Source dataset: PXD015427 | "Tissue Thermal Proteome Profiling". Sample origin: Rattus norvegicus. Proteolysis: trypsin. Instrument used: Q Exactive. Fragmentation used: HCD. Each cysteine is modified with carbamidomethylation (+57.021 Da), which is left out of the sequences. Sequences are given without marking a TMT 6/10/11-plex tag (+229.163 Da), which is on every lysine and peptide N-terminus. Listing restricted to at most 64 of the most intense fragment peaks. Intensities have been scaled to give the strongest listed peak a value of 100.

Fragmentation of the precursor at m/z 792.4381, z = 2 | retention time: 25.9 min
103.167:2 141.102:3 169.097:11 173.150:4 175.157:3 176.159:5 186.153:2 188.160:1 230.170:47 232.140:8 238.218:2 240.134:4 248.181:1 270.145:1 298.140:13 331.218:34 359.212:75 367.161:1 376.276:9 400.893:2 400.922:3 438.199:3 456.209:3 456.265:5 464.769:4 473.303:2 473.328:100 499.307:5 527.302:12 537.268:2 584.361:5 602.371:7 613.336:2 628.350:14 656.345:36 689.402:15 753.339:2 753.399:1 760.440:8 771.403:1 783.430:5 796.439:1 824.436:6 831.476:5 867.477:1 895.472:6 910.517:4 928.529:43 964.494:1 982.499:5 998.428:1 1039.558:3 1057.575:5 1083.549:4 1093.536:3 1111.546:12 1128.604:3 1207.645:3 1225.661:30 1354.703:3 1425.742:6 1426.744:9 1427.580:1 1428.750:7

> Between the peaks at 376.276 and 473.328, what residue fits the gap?
The two peaks differ by 97.052; this matches proline (P), residue mass 97.053.

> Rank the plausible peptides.
- EPAEPAASEPK 99%

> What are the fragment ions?
* 473.328 = y(2)
* 359.212 = b(1)
* 230.170 = whole tag
* 928.529 = y(7)
* 656.345 = b(4)
* 331.218 = a(1)
* 1225.661 = y(10)
* 689.402 = y(4)
* 628.350 = a(4)
* 298.140 = internal PAE
* 1111.546 = b(9)
* 527.302 = b(3)
* 169.097 = internal PA
* 376.276 = y(1)
* 760.440 = y(5)
* 602.371 = y(3)
* 824.436 = b(6)
* 895.472 = b(7)
* 982.499 = b(8)
* 831.476 = y(6)
* 456.265 = b(2)
* 1057.575 = y(8)
* 783.430 = prec-H2O++
* 499.307 = a(3)
* 584.361 = y(3)-H2O
* 240.134 = internal PAA
* 910.517 = y(7)-H2O
* 464.769 = y(7)++
* 1083.549 = a(9)
* 141.102 = internal PA-CO
* 1128.604 = y(9)
* 456.209 = internal PAASE
* 1039.558 = y(8)-H2O
* 1207.645 = y(10)-H2O
* 1093.536 = b(9)-H2O
* 613.336 = y(10)++
* 537.268 = internal PAEPAA
* 964.494 = b(8)-H2O
* 753.399 = b(5)
* 867.477 = a(7)
* 796.439 = a(6)

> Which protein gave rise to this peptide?
PDZ and LIM domain protein 4 (Pdlim4, P36202), residues 196 to 206; the same sequence is also encoded elsewhere (other genes: 1).

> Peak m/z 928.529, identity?
Ion y(7) is the peak at m/z 928.529: the last 7 residues (PAASEPK), charge 1+.

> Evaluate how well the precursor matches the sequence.
We calculate m/z 792.4377, so the error is +0.5 ppm.

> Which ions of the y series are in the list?
y1, y2, y3, y4, y5, y6, y7, y8, y9 and y10.